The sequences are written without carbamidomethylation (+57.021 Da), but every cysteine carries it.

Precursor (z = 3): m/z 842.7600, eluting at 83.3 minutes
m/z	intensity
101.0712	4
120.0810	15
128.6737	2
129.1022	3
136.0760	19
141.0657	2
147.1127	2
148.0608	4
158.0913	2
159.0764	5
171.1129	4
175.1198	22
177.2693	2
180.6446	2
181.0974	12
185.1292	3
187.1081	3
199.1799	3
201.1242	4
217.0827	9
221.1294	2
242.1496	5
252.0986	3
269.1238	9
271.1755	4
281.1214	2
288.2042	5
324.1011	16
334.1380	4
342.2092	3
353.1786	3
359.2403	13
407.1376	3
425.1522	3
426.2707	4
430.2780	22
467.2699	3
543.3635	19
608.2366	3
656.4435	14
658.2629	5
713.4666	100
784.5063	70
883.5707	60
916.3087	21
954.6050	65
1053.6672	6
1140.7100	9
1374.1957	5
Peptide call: YCTFNDDIQGTASVAVAGLLAALR
Probability: 99%
Modifications: only the fixed ones
Formula: C110H176N30O36S
Theoretical neutral mass: 2525.2584 Da
Mass error: -0.1 ppm
Backbone bonds with an ion: 15 of 23
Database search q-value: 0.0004
From protein: NADP-dependent malic enzyme (Me1, P06801)
Labelled peaks: 175.1198 = y1 +R, 288.2042 = y2 +L, 359.2403 = y3 +A, 430.2780 = y4 +A, 543.3635 = y5 +L, 656.4435 = y6 +L, 713.4666 = y7 +G, 784.5063 = y8 +A, 883.5707 = y9 +V, 954.6050 = y10 +A, 1053.6672 = y11 +V, 1140.7100 = y12 +S, 324.1011 = b2 +YC, 425.1522 = b3 +T, 916.3087 = b7, 158.0913 = y1-NH3, 271.1755 = y2-NH3, 342.2092 = y3-NH3, 407.1376 = b3-H2O, 141.0657 = int. GT-H2O, 159.0764 = int. GT, 171.1129 = int. VA, 185.1292 = int. LA, 187.1081 = int. SV, 242.1496 = int. IQ, 101.0712 = imm. Q, 120.0810 = imm. F, 136.0760 = imm. Y

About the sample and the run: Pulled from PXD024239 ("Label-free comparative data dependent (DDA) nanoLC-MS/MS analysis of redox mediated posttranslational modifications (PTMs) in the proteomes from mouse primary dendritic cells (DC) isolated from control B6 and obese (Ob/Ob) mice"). Sample: Mus musculus. Digestion: trypsin. Instrument | Q Exactive HF.